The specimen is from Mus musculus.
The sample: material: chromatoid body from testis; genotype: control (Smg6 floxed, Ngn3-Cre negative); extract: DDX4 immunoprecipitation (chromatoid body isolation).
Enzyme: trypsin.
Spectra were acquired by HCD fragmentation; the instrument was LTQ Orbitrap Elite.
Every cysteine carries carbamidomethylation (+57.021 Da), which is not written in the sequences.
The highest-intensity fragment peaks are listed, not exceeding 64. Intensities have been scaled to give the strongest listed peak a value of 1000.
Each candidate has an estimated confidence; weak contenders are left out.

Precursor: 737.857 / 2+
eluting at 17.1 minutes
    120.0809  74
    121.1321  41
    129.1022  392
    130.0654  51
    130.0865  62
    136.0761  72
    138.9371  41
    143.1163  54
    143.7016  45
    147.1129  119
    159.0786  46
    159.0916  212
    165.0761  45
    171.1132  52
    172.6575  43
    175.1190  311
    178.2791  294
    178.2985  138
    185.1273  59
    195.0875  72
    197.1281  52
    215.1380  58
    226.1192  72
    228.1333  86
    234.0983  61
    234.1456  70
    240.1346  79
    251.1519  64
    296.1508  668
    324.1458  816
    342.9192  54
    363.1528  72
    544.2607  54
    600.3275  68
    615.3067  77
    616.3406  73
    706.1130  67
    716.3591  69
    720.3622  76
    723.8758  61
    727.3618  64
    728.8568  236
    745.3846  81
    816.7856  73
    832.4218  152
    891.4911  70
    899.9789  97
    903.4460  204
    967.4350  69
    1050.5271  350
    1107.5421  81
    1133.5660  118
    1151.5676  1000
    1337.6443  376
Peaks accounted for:
| m/z | ion |
|---|---|
| 120.0809 | Imm-F |
| 159.0916 | Imm-W |
| 175.1190 | y1 |
| 185.1273 | internal LA |
| 296.1508 | a2 |
| 324.1458 | b2 |
| 616.3406 | y5 |
| 728.8568 | parent-H2O 2+ |
| 745.3846 | y6 |
| 832.4218 | y7 |
| 903.4460 | y8 |
| 1050.5271 | y9 |
| 1133.5660 | y10-H2O |
| 1151.5676 | y10 |
| 1337.6443 | y11 |
Ranking: {"HWTFASEEQLAR": 0.99}
Calculated mass: 1473.7001 Da
Explained intensity: 60%
From protein: Cyclin-H (Ccnh, Q61458)
Protein positions: 10-21
Residues the ladder does not order: E8-A11